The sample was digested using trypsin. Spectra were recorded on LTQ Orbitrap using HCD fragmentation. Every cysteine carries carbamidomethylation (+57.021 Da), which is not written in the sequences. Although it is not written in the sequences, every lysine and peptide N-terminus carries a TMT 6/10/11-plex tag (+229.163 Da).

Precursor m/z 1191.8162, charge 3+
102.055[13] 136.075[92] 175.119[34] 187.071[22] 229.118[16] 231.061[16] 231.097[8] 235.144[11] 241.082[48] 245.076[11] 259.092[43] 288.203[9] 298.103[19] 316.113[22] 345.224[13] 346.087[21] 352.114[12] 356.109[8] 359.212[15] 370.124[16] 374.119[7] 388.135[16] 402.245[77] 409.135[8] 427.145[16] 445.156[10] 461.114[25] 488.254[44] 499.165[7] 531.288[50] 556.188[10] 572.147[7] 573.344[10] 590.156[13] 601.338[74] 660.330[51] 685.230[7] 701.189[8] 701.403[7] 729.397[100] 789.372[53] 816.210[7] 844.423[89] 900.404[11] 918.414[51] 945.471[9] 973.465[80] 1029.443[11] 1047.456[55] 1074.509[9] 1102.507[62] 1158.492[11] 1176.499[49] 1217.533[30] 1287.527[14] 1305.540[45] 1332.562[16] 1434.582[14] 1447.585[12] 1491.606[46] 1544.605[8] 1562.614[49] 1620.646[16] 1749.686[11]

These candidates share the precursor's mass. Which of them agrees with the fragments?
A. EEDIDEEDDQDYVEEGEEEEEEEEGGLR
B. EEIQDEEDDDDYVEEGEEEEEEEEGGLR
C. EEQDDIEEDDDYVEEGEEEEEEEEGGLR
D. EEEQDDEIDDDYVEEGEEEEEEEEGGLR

Candidate B, EEIQDEEDDDDYVEEGEEEEEEEEGGLR. Matched b and y fragment ions: 19 for A, 26 for B, 21 for C and 21 for D.

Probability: 99%
Ion assignments: 102.055: imm E | 136.075: imm Y | 175.119: y1 | 187.071: int. EG | 229.118: int. VE | 231.061: int. DD | 231.097: int. EE-CO | 241.082: int. EE-H2O | 245.076: int. DE | 259.092: int. EE | 288.203: y2 | 298.103: int. EEG-H2O | 316.113: int. EEG | 345.224: y3 | 346.087: int. DDD | 356.109: int. DEE-H2O | 359.212: b1 | 370.124: int. EEE-H2O | 374.119: int. DEE | 388.135: int. EEE | 402.245: y4 | 445.156: int. EEGE | 461.114: int. DDDD | 488.254: b2 | 531.288: y5 | 573.344: a3 | 601.338: b3 | 660.330: y6 | 701.403: a4 | 729.397: b4 | 789.372: y7 | 844.423: b5 | 900.404: y8-H2O | 918.414: y8 | 945.471: a6 | 973.465: b6 | 1029.443: y9-H2O | 1047.456: y9 | 1074.509: a7 | 1102.507: b7 | 1158.492: y10-H2O | 1176.499: y10 | 1217.533: b8 | 1287.527: y11-H2O | 1305.540: y11 | 1332.562: b9 | 1434.582: y12 | 1447.585: b10 | 1491.606: y13 | 1544.605: b11-H2O | 1562.614: b11 | 1620.646: y14 | 1749.686: y15